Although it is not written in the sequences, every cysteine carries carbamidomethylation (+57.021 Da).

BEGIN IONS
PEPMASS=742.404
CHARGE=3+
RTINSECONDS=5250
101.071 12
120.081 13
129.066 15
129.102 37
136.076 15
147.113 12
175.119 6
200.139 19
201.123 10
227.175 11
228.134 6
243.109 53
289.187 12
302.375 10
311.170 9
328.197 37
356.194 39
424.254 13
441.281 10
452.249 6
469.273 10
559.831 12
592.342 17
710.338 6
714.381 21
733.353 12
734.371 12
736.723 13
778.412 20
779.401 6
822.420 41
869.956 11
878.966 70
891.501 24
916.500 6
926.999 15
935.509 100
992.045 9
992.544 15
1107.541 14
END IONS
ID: GANILLTDHGDVKLADFGVAAK
ID confidence: 0.99
Elemental formula: C99H161N27O31
Protein match: Mitogen-activated protein kinase kinase kinase kinase 5 (MAP4K5, Q9Y4K4)
Protein positions: 143-164
Identified fragments: 101.071 a2, 120.081 Imm-F, 129.066 b2, 129.102 y1-H2O, 147.113 y1, 200.139 y2-H2O, 201.123 y2-NH3, 227.175 internal IL, 228.134 internal NI, 243.109 b3, 289.187 y3, 328.197 a4, 356.194 b4, 441.281 a5, 452.249 b5-NH3, 469.273 b5, 559.831 y11++, 592.342 y6, 714.381 y14++, 736.723 prec-NH3+++, 778.412 y8, 822.420 y16++, 869.956 y17-H2O++, 878.966 y17++, 891.501 y9, 926.999 y18-NH3++, 935.509 b9, 992.045 y19++, 992.544 y19++ 13C, 1107.541 b11

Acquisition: The sample analysed here came from Homo sapiens. Recorded for this sample: material: cultured breast cancer cells. Protein cleavage by trypsin. Spectra were acquired by HCD fragmentation.